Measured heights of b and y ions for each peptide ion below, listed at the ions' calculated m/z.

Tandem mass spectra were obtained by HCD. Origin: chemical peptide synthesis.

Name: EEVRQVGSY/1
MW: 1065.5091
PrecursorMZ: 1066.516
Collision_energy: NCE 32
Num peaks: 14
259.092 11 b2
269.113 1 y2
326.135 2 y3
358.161 4 b3
425.203 1 y4
514.262 35 b4
553.262 4 y5
642.321 11 b5
709.363 4 y6
741.389 5 b6
798.410 4 b7
808.431 100 y7
885.442 16 b8
937.474 17 y8

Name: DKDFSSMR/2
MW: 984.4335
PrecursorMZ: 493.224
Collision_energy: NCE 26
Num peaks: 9
175.119 12 y1
244.129 17 b2
359.156 18 b3
393.191 7 y3
435.711 31 y7++
480.223 22 y4
506.225 4 b4
627.292 43 y5
742.319 100 y6

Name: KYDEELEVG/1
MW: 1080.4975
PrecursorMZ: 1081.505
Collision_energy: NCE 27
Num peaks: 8
292.166 3 b2
407.193 10 b3
536.235 10 b4
665.278 25 b5
778.362 44 b6
907.404 81 b7
953.410 1 y8
1006.473 100 b8

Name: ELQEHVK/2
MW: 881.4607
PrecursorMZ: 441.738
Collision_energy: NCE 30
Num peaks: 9
147.113 86 y1
243.134 8 b2
246.181 48 y2
320.674 16 y5++
377.216 16 y6++
383.240 54 y3
512.283 84 y4
640.341 100 y5
753.425 8 y6

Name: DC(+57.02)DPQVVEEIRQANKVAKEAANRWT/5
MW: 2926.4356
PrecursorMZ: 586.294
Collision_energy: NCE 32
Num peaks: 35
120.066 4 y1
276.065 59 b2
306.145 2 y2
391.092 52 b3
424.206 1 y7++
462.246 3 y3
463.253 1 y12+++
486.932 1 y13+++
488.145 5 b4
488.254 15 y8++
523.773 14 y9++
573.307 11 y10++
576.289 12 y4
581.652 4 y15+++
616.203 27 b5
619.346 32 y16+++
637.354 6 y11++
647.326 16 y5
662.361 24 y17+++
694.376 3 y12++
705.375 85 y18+++
715.272 18 b6
718.363 25 y6
729.894 2 y13++
738.398 100 y19+++
771.421 72 y20+++
793.924 1 y14++
814.107 25 y21+++
846.458 3 y22+++
847.406 25 y7
975.501 8 y8
993.037 2 y17++
1046.538 13 y9
1057.559 2 y18++
1145.606 2 y10

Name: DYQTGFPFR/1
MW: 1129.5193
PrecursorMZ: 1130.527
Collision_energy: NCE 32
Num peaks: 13
175.119 19 y1
279.098 5 b2
322.187 1 y2
407.156 9 b3
419.240 17 y3
508.204 4 b4
565.225 7 b5
566.309 5 y4
623.330 8 y5
712.294 5 b6
724.378 4 y6
852.436 4 y7
1015.500 100 y8

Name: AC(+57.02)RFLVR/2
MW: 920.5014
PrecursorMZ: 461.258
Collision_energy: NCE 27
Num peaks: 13
175.119 100 y1
232.075 17 b2
274.187 8 y2
324.668 4 b5++
345.724 11 y5++
374.202 3 b6++
387.271 12 y3
388.176 13 b3
425.739 6 y6++
534.340 41 y4
535.245 6 b4
648.329 36 b5
747.397 82 b6

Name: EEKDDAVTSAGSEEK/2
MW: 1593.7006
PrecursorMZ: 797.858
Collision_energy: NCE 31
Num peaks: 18
147.113 23 y1
259.092 9 b2
276.155 23 y2
387.187 12 b3
502.214 12 b4
549.251 31 y5
620.289 16 y6
668.815 65 y13++
707.321 41 y7
733.336 22 y14++
787.347 12 b7
808.368 100 y8
907.437 42 y9
975.427 9 b9
978.474 21 y10
1093.501 33 y11
1103.485 13 b11
1208.528 48 y12